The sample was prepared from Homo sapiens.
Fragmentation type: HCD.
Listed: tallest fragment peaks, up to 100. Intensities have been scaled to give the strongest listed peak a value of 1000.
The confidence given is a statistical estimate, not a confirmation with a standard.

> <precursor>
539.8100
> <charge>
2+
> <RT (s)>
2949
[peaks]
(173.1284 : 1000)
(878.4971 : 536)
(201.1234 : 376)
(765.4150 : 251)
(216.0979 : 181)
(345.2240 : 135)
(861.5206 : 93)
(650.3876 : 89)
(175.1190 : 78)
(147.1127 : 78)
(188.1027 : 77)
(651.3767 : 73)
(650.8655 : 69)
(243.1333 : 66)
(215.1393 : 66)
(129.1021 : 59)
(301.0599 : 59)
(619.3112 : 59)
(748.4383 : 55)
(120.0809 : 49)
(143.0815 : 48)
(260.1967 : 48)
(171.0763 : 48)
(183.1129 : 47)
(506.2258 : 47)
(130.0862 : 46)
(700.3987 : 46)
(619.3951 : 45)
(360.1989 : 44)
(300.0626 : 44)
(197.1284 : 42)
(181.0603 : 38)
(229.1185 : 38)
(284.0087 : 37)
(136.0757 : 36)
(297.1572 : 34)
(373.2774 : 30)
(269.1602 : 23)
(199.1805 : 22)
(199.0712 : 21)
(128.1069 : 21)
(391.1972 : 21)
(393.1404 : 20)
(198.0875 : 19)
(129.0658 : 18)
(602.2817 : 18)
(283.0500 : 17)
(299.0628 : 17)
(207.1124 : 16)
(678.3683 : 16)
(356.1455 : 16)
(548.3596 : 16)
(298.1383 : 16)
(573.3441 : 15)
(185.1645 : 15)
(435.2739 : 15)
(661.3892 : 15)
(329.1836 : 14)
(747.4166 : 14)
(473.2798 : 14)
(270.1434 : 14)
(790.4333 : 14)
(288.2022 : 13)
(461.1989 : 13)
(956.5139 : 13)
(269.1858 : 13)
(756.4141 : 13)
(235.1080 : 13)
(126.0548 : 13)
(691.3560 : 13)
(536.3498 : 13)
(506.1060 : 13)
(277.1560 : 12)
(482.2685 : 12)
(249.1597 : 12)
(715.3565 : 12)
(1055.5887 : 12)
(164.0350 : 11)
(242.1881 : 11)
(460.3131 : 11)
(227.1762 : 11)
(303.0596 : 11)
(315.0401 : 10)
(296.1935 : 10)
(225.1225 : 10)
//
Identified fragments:
129.1021,y1-H2O
130.0862,y1-NH3
136.0757,immonium Y
147.1127,y1
173.1284,a2
183.1129,b2-H2O
199.1805,LL-CO internal
201.1234,b2
227.1762,LL internal
229.1185,LD internal
242.1881,y2-H2O
249.1597,YL-CO internal
260.1967,y2
277.1560,YL internal
296.1935,b3-H2O
373.2774,y3
391.1972,NYL internal
393.1404,DNY internal
506.2258,LDNY internal
536.3498,y4
650.3876,y5
765.4150,y6
878.4971,y7
Shortlist:
- SLLDNYLIK (near certain)
Elemental formula: C50H83N11O15
Explained intensity: 58%
Protein match: 14-3-3 protein gamma (YWHAG, P61981)
Residues: 102-110
Organism: Homo sapiens
Measured neutral mass: 1077.605 Da